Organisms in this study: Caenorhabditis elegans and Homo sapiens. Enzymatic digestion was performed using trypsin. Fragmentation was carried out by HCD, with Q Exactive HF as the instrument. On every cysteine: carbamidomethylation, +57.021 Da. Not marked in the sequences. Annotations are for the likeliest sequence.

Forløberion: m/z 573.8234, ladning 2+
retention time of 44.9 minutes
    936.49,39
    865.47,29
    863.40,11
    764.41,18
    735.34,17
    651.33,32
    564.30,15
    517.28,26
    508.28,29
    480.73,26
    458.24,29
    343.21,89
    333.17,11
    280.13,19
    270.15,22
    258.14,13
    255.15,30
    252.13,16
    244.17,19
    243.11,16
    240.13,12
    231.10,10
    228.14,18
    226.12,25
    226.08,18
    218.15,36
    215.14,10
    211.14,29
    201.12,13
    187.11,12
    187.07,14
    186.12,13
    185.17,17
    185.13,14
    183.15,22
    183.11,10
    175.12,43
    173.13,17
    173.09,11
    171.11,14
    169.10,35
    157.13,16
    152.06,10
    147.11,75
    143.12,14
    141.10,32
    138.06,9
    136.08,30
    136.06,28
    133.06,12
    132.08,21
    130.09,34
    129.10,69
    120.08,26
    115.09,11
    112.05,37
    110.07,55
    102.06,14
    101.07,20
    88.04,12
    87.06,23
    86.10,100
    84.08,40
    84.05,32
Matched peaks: 147.11 -> y1 | 564.30 -> y5 | 651.33 -> y6 | 764.41 -> y7 | 865.47 -> y8 | 936.49 -> y9 | 517.28 -> y10(2+) | 211.14 -> b2 | 129.10 -> y1-H2O | 130.09 -> y1-NH3 | 258.14 -> y2-NH3 | 508.28 -> y10-H2O(2+) | 183.15 -> a2 | 252.13 -> int PAT-H2O | 270.15 -> int PAT | 84.05 -> Imm-Q-NH3 | 84.08 -> Imm-K-NH3 | 86.10 -> Imm-L/I | 101.07 -> Imm-Q
Peptide call: LPATISSTTQK
Match probability: 99%
Alternative assignments: nothing close
Modifications: none | Theoretical neutral mass: 1145.6292 Da | Precursor error: +2.7 ppm | Share of listed intensity explained: 41%